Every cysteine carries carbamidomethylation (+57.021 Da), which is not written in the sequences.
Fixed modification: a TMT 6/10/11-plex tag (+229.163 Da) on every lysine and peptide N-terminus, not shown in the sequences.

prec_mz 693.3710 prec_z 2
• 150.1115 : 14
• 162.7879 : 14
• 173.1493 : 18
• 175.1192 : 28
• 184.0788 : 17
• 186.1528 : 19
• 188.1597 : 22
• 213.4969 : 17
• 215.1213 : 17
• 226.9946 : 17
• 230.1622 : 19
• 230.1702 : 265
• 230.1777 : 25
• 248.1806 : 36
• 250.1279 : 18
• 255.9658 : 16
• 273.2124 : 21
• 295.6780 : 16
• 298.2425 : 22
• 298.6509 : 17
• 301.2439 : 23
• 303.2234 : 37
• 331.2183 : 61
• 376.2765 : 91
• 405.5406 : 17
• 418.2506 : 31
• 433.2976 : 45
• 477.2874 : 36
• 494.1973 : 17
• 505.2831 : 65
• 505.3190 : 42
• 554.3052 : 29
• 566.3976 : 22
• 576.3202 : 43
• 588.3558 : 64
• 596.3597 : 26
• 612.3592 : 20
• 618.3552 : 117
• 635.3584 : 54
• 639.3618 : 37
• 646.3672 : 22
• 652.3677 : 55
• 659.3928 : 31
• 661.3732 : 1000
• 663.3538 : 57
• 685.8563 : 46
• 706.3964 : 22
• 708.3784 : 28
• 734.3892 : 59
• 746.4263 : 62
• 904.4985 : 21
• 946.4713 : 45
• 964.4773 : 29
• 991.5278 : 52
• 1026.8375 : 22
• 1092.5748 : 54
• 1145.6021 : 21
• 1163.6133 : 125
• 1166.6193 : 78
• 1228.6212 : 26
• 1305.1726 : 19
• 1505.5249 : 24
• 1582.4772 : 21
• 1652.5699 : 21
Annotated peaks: 376.2765 -> y1 +K | 505.3190 -> y2 +E | 331.2183 -> b1 +T | 418.2506 -> b2 +S | 505.2831 -> b3 +S | 576.3202 -> b4 +A | 663.3538 -> b5 +S | 734.3892 -> b6 +A | 588.3558 -> y3-CH4SO | 659.3928 -> y4-CH4SO | 746.4263 -> y5-CH4SO | 904.4985 -> y7-CH4SO | 991.5278 -> y8-CH4SO | 946.4713 -> b8-CH4SO | 303.2234 -> a1 | 477.2874 -> a3 | 635.3584 -> a5 | 706.3964 -> a6 | 661.3732 -> precursor-CH4SO^2 | 230.1702 -> cleaved tag
Best hit: TSSASAM[Oxidation]EK
Confidence: firm, 99%
Chemical formula: C51[13C]8H102N12[15N]2O21S | Calculated mass: 1384.7274 Da | Share of listed intensity explained: 62% | Bonds covered: 8 of 8 | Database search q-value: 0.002 | Species: Rattus norvegicus | Observed mass: 1384.727 Da

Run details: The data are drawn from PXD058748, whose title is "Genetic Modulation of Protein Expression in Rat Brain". The biological material was derived from Rattus norvegicus. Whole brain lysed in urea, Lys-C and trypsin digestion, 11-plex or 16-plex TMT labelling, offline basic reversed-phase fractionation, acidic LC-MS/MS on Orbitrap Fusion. Recorded for this sample: material: whole brain. Peptides were generated by digestion with trypsin. The instrument was Orbitrap Fusion, and the fragmentation method was HCD.